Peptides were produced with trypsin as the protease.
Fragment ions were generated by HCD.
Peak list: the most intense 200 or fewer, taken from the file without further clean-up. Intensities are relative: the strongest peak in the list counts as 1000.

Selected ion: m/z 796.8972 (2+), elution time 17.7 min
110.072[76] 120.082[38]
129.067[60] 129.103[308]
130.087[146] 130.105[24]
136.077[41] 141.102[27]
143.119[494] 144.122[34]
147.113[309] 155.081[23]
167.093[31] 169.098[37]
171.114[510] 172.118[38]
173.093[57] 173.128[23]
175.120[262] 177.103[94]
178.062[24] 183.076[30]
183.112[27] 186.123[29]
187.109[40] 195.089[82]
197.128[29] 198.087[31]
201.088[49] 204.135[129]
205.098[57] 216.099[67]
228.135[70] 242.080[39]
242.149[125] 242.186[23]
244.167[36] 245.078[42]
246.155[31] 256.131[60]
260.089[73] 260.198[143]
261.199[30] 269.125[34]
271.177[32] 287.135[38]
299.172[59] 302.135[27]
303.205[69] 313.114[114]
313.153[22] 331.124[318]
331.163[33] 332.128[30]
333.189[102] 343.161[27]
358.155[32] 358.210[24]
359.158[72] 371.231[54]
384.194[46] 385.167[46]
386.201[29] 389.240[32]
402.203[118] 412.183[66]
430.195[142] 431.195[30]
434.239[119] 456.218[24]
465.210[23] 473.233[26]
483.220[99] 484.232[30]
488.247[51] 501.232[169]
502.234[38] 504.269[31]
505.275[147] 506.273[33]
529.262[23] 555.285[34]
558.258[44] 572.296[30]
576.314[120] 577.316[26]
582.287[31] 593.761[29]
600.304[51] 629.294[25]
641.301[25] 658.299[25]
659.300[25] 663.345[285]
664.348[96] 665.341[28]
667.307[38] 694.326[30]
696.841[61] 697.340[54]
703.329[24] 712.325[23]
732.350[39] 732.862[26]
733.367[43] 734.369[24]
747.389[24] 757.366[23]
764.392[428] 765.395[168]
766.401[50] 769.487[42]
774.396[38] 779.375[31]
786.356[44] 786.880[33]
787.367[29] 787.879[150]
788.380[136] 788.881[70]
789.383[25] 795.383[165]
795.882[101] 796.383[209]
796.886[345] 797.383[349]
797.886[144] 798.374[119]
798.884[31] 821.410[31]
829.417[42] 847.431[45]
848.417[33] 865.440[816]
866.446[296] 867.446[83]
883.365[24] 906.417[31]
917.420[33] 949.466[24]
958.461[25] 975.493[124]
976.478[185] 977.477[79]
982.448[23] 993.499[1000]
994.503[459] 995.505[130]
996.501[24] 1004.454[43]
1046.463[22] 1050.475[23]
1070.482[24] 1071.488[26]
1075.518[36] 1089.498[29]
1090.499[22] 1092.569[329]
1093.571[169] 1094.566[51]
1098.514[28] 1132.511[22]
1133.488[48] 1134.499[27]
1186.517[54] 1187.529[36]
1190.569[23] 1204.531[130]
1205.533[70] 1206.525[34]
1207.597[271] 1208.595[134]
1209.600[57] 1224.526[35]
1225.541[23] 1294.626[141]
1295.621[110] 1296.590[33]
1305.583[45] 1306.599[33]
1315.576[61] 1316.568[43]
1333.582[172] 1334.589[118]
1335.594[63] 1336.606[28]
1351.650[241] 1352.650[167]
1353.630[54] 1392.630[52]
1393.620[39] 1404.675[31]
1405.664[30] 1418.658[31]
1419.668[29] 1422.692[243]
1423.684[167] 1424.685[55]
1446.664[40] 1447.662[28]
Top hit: AVAGSN[Deamidated]VQTTSAATSAR [0.99]
Mods: deamidation on N6
Elemental formula: C63H109N21O27
Share of listed intensity explained: 58%
Bond coverage: 15 of 16
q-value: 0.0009
Source protein: Lipoxygenase (LOC123190851, A0A3B6B7P9)
Organism: Triticum aestivum
Measured neutral mass: 1591.780 Da
Order taken from the database: A1-V2
Fragment annotation: 129.067 = internal AG; 143.119 = a2; 144.122 = a2 M+1; 155.081 = internal AT-H2O; 171.114 = b2; 172.118 = b2 M+1; 173.093 = internal AT; 175.120 = y1; 198.087 = internal AGS-H2O; 216.099 = internal AGS; 228.135 = internal VQ; 242.080 = internal GSN[Deamidated]-H2O; 242.149 = b3; 246.155 = y2; 260.089 = internal GSN[Deamidated]; 271.177 = a4; 299.172 = b4; 302.135 = internal SN[Deamidated]V; 313.153 = internal QTT-H2O; 331.124 = internal AGSN[Deamidated]; 331.163 = internal QTT; 332.128 = internal AGSN[Deamidated] M+1; 333.189 = y3; 343.161 = internal N[Deamidated]VQ; 358.210 = a5; 359.158 = internal GSN[Deamidated]V; 386.201 = b5; 430.195 = internal SN[Deamidated]VQ; 431.195 = internal SN[Deamidated]VQ M+1; 434.239 = y4; 483.220 = b6-H2O; 488.247 = y5-NH3; 501.232 = b6; 502.234 = b6 M+1; 505.275 = y5; 576.314 = y6; 577.316 = y6 M+1; 582.287 = b7-H2O; 600.304 = b7; 663.345 = y7; 664.348 = y7 M+1; 703.329 = y15-NH3^2; 764.392 = y8; 765.395 = y8 M+1; 766.401 = y8 M+2; 847.431 = y9-H2O; 848.417 = y9-NH3; 865.440 = y9; 866.446 = y9 M+1; 867.446 = y9 M+2; 975.493 = y10-H2O; 976.478 = y10-NH3; 977.477 = y10-NH3 M+1; 993.499 = y10; 994.503 = y10 M+1; 995.505 = y10 M+2; 996.501 = y10 M+3; 1092.569 = y11; 1093.571 = y11 M+1; 1094.566 = y11 M+2; 1190.569 = y12-NH3; 1207.597 = y12; 1208.595 = y12 M+1; 1209.600 = y12 M+2; 1294.626 = y13; 1295.621 = y13 M+1; 1351.650 = y14; 1352.650 = y14 M+1; 1404.675 = y15-H2O; 1422.692 = y15; 1423.684 = y15 M+1; 1424.685 = y15 M+2